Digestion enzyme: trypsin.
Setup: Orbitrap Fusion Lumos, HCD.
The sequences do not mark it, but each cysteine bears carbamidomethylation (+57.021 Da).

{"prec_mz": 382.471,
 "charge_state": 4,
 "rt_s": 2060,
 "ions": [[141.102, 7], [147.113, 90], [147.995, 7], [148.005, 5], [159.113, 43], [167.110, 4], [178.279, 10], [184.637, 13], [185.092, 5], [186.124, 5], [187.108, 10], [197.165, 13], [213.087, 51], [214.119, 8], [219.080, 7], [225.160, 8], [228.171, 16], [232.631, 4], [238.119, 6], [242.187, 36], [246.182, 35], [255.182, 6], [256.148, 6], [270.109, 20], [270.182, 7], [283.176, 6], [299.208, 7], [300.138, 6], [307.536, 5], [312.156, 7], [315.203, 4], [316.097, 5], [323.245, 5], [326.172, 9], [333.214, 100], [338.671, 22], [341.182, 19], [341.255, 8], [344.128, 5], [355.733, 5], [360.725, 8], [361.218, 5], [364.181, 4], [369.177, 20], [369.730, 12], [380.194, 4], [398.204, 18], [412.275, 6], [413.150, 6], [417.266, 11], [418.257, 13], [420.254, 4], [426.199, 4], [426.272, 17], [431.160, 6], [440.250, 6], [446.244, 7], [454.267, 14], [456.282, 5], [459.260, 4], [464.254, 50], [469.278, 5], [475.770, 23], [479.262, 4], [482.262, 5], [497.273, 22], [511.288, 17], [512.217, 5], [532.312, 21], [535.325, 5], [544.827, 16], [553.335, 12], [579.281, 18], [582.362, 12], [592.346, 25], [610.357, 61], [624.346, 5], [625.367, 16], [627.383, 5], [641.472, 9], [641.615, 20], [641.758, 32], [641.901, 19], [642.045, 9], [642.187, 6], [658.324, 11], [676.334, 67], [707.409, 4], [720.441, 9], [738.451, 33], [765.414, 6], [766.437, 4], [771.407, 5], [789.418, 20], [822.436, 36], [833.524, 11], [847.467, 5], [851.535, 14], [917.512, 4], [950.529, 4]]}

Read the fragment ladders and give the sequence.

At charge 4+, a precursor m/z of 382.471 gives a neutral mass of 1525.855 Da.

y-ion series, C-terminus onward, starting at 19.018 (water plus a proton):
y1 147.113: +128.095 = K
y2 246.182: +99.069 = V
y3 333.214: +87.032 = S
y4 464.254: +131.040 = M
y5 579.281: +115.027 = D
y6 676.334: +97.053 = P
y7 789.418: +113.084 = L/I
y8 917.512: +128.094 = K
MH+ minus the last y ion: 609.35 = a gap that this step does not resolve

For the b series, read from the N-terminus and start from a proton (1.007):
b2 242.187: +241.180 = a gap that fits K + L/I (order open)
b3 299.208: +57.021 = G
b5 511.288: +212.080 = a gap that fits D + P (order open)
b6 610.357: +99.069 = V
b7 738.451: +128.094 = K
b8 851.535: +113.084 = L/I

That gives [241.180 Da]G[212.080 Da]VKLPDMSVK; these steps do not settle the rest. Leu and Ile weigh the same, so both are written L.

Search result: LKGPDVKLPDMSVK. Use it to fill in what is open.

Gap 241.180 -> LK (241.179)
Gap 212.080 -> PD (212.080)
Whole peptide: calculated 1525.854 Da, measured 1525.855.

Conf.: 0.99
Interpreted peaks:
b_3-H2O++	141.102
y_1+	147.113
int(SV-CO)	159.113
y_3++	167.110
int(PD-CO)	185.092
int(KG)	186.124
int(SV)	187.108
int(PD)	213.087
int(MS)	219.080
b_2-NH3+	225.160
y_2-H2O+	228.171
y_4++	232.631
b_2+	242.187
y_2+	246.182
b_5++	256.148
int(GPD)	270.109
int(KGP)	283.176
b_3+	299.208
int(PDV)	312.156
y_3-H2O+	315.203
int(LPD)	326.172
y_3+	333.214
y_6++	338.671
int(VKL)	341.255
int(PDM)	344.128
b_7-H2O++	360.725
b_7-NH3++	361.218
int(GPDV)	369.177
b_7++	369.730
int(KGPD)	398.204
b_8-H2O++	417.266
b_8++	426.272
int(PDMS)	431.160
int(PDVK)	440.250
y_4-H2O+	446.244
int(KLPD)	454.267
int(DVKL)	456.282
y_8++	459.260
y_4+	464.254
b_5+	511.288
b_10++	532.312
int(PDVKL)	553.335
y_5+	579.281
a_6+	582.362
b_6-H2O+	592.346
b_6+	610.357
y_6-H2O+	658.324
y_6+	676.334
b_7-H2O+	720.441
b_7+	738.451
y_7-H2O+	771.407
y_7+	789.418
b_8-H2O+	833.524
b_8+	851.535
y_8+	917.512